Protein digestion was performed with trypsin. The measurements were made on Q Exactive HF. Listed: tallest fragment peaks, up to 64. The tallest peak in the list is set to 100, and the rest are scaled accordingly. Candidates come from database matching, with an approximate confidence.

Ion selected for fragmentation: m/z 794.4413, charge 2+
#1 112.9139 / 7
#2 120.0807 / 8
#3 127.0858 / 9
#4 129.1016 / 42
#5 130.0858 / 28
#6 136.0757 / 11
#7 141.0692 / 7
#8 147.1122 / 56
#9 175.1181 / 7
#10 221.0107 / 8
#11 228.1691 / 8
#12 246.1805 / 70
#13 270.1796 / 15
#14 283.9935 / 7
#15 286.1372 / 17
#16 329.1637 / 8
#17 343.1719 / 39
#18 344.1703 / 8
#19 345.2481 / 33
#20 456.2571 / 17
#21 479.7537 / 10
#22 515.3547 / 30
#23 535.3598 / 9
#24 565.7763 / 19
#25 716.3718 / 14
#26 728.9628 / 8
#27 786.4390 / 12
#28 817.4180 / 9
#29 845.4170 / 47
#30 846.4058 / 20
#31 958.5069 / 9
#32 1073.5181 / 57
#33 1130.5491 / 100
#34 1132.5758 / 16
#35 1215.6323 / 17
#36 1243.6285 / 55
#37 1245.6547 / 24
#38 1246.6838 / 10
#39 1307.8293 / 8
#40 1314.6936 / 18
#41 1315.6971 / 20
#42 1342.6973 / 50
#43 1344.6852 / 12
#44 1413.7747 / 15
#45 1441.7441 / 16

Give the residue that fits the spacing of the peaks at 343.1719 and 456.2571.
Between the peaks lies a gap of 113.0852, matching leucine or isoleucine (L/I), for which the residue mass is 113.0841.

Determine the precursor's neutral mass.
1586.868 Da, from (m/z − 1.00728) × 2.

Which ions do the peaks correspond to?
147.1122 is y1 +K; 246.1805 is y2 +V; 345.2481 is y3 +V; 515.3547 is y5 +GI; 343.1719 is b3 +RAD; 456.2571 is b4 +L; 716.3718 is b6 +PY; 845.4170 is b7 +E; 958.5069 is b8 +I; 479.7537 is b8++; 1073.5181 is b9 +D; 1130.5491 is b10 +G; 565.7763 is b10++; 1243.6285 is b11 +I; 1342.6973 is b12 +V; 1441.7441 is b13 +V; 129.1016 is y1-H2O; 130.0858 is y1-NH3; 228.1691 is y2-H2O; 1413.7747 is y13-H2O; 817.4180 is a7; 1215.6323 is a11; 270.1796 is int. GIV; 286.1372 is int. IDG; 136.0757 is immonium Y

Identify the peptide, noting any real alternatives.
RADLPYEIDGIVVK
Confidence in the match: confident

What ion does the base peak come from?
The peak at m/z 1130.5491 is assigned to b10, which represents the first 10 residues (RADLPYEIDG), charge 1+.